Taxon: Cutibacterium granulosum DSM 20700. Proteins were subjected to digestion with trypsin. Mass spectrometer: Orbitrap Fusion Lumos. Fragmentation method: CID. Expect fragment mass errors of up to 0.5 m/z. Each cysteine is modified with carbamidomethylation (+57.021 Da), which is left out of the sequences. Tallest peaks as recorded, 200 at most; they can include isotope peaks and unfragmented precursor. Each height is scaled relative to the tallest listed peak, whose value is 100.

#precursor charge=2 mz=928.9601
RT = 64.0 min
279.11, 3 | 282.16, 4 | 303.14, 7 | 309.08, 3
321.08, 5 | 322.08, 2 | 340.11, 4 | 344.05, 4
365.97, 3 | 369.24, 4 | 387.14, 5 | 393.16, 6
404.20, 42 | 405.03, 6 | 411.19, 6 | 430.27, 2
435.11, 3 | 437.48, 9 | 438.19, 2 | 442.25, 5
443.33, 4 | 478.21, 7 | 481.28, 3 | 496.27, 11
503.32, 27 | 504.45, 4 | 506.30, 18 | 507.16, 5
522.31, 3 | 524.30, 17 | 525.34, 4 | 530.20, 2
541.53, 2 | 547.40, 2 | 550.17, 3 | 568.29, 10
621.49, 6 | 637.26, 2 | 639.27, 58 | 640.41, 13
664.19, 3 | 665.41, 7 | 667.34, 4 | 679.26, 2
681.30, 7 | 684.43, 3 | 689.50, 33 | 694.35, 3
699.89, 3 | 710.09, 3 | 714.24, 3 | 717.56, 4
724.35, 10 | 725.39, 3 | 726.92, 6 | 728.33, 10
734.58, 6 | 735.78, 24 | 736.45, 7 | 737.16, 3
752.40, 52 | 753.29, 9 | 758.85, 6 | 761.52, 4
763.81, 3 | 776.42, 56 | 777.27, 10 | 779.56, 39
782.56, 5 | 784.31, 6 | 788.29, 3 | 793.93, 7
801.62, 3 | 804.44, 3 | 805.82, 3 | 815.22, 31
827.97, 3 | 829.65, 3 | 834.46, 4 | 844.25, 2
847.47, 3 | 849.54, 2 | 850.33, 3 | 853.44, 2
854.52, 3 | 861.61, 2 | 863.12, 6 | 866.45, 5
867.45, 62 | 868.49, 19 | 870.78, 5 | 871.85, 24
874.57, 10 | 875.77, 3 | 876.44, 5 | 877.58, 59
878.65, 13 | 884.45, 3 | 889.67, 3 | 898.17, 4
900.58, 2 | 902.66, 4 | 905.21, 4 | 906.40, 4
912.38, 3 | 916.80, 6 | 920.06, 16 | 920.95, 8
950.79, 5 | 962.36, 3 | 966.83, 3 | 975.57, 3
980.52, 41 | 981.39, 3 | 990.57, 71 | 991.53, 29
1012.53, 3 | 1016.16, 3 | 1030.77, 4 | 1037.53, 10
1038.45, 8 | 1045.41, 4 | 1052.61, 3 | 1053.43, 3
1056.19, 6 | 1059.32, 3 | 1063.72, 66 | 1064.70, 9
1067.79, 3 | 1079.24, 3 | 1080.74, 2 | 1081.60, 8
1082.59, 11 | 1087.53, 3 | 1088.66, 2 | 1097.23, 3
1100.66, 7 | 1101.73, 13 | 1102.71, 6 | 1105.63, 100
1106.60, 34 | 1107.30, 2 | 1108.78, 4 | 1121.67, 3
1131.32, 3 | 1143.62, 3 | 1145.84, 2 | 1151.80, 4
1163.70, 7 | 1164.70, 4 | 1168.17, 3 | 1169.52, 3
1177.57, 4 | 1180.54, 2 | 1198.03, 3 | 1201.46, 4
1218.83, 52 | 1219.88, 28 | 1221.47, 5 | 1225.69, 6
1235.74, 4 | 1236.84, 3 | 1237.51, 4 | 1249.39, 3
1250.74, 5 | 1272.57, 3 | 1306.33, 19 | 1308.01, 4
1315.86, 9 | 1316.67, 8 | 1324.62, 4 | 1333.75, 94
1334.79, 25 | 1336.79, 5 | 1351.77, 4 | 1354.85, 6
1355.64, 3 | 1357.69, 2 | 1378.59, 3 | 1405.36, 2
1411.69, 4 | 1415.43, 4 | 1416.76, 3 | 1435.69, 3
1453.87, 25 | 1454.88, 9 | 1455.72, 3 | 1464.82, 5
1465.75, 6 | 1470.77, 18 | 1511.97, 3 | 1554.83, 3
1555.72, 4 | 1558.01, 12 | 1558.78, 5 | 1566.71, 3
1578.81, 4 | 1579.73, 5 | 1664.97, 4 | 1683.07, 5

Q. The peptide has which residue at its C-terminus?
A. Arginine [R].

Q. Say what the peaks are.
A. y(2) +QR = 303.14; y(3) +T = 404.20; y(4) +V = 503.32; y(5) +W = 689.50; y(6) +S = 776.42; y(7) +T = 877.58; y(8) +L = 990.57; y(9) +D = 1105.63; y(10) +I = 1218.83; y(11) +D = 1333.75; y(12) +H = 1470.77; y(12)(2+) = 735.78; y(13) +S = 1558.01; y(13)(2+) = 779.56; y(14)(2+) +A = 815.22; b(5) = 524.30; b(6) +D = 639.27; b(7) +I = 752.40; b(8) +D = 867.45; b(9) +L = 980.52; b(10) +T = 1081.60; b(13) +SWV = 1453.87; b(14) +T = 1554.83; b(3)-H2O = 282.16; b(4)-H2O = 369.24; b(5)-H2O = 506.30; a(5) = 496.27; a(7) = 724.35; p-H2O(2+) = 920.06; y(3) 13C = 405.03; y(4) 13C = 504.45; b(5)-H2O 13C = 507.16; b(5) 13C = 525.34; b(6) 13C = 640.41; b(7) 13C = 753.29; y(6) 13C = 777.27; b(8) 13C = 868.49; y(7) 13C = 878.65; b(9) 13C = 981.39; y(8) 13C = 991.53; y(9) 13C = 1106.60; y(10) 13C = 1219.88; y(11) 13C = 1334.79; b(13) 13C = 1454.88

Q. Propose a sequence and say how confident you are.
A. DLASHDIDLTSWVTQR (prob. 99%)

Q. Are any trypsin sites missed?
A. No missed cleavages.

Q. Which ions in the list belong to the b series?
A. b5, b6, b7, b8, b9, b10, b13 and b14.

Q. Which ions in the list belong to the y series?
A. y2, y3, y4, y5, y6, y7, y8, y9, y10, y11, y12, y13 and y14.

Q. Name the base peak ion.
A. m/z 1105.63 is identified as y(9), representing the last 9 residues (DLTSWVTQR), charge 1+.